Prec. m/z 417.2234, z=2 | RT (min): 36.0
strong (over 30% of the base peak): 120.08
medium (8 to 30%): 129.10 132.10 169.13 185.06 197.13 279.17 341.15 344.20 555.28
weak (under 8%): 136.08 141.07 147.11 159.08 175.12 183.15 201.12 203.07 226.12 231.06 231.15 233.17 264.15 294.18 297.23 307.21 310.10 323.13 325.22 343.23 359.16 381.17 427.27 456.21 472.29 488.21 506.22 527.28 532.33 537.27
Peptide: DDKPVFL
Probability: 0.95
Competing matches: none close
Mods: none | Chemical formula: C39H60N8O12 | Theoretical neutral mass: 832.4331 Da | Error: -1.0 ppm | Matched intensity: 68% | Bonds covered: 5 of 6 | Peptide ends: one end was not made by the enzyme | Residues whose order the peaks leave open: none
Ion assignments:
132.10 → y1
279.17 → y2
231.06 → b2
359.16 → b3
456.21 → b4
555.28 → b5
341.15 → b3-H2O
537.27 → b5-H2O
203.07 → a2
527.28 → a5
169.13 → internal PV-CO
197.13 → internal PV
325.22 → internal KPV
344.20 → internal PVF
472.29 → internal KPVF
120.08 → imm(F)

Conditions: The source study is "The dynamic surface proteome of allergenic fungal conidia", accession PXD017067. Proteolysis: trypsin. The instrument in this experiment was Q Exactive.